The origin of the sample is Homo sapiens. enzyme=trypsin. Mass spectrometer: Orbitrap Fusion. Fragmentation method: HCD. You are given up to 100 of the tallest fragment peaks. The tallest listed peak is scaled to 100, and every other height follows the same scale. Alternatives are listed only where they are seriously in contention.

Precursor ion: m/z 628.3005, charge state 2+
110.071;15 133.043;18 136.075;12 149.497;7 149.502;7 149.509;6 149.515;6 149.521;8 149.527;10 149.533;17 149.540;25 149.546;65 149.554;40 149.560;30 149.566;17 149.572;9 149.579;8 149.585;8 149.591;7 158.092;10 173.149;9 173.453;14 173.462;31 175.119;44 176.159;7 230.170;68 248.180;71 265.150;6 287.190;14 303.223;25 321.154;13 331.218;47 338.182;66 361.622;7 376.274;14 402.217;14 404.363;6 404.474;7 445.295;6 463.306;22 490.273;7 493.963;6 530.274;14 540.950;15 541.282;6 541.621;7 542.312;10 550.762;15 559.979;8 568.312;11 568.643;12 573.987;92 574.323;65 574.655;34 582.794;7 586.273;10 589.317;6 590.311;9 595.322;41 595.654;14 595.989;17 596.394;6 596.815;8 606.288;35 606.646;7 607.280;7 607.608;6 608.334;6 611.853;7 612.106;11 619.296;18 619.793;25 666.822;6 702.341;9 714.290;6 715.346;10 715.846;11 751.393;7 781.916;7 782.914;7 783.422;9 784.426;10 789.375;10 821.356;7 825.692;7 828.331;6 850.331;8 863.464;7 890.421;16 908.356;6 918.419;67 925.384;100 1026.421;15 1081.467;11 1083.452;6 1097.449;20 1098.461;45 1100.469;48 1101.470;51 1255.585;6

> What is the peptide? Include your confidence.
1. [TMT6plex]-TPNC[Carbamidomethyl]SQ[Deamidated]YR 0.99

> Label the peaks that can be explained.
133.043 immonium C(cam)
136.075 immonium Y
158.092 y1-NH3
175.119 y1
230.170 tag ion
303.223 a1
321.154 y2-NH3
331.218 b1
338.182 y2
542.312 b3
619.296 precursor-H2O++
619.793 precursor-NH3++
702.341 b4
714.290 y5
789.375 b5
828.331 y6
890.421 a6
908.356 y7-NH3
918.419 b6
925.384 y7
1255.585 precursor

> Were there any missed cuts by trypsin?
Missed sites: 0.